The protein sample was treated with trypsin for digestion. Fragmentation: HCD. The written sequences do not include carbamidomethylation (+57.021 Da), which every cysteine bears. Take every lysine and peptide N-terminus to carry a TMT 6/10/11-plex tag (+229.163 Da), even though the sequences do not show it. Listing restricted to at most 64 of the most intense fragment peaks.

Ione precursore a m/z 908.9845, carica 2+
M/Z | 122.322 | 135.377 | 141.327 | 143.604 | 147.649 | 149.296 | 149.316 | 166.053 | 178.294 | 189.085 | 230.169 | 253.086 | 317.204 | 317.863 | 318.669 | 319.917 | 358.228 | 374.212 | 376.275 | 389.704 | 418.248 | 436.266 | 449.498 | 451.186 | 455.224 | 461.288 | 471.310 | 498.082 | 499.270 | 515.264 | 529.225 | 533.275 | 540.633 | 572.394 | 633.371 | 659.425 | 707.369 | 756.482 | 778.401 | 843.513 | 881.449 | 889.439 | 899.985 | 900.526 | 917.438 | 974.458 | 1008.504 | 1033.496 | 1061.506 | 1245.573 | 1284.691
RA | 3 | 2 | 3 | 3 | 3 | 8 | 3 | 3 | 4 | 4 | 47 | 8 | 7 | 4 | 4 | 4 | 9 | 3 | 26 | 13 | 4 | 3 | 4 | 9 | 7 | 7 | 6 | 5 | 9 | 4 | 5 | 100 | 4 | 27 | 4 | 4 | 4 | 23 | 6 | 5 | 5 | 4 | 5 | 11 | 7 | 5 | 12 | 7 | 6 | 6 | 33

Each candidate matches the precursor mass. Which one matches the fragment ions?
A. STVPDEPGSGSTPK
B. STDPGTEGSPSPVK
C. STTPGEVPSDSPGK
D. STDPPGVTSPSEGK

The answer is STDPGTEGSPSPVK, option B. Matched b and y ions: 3 for A, 13 for B, 3 for C and 5 for D.

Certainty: 99%
Peaks accounted for: 533.275 b3; 230.169 cleaved tag; 1284.691 y11; 572.394 y3; 376.275 y1; 756.482 y5; 900.526 y7; 917.438 b7; 317.204 b1; 1245.573 b11; 899.985 precursor-H2O++; 843.513 y6; 529.225 internal-PGTEGS; 974.458 b8; 515.264 b3-H2O; 889.439 a7; 418.248 b2; 659.425 y4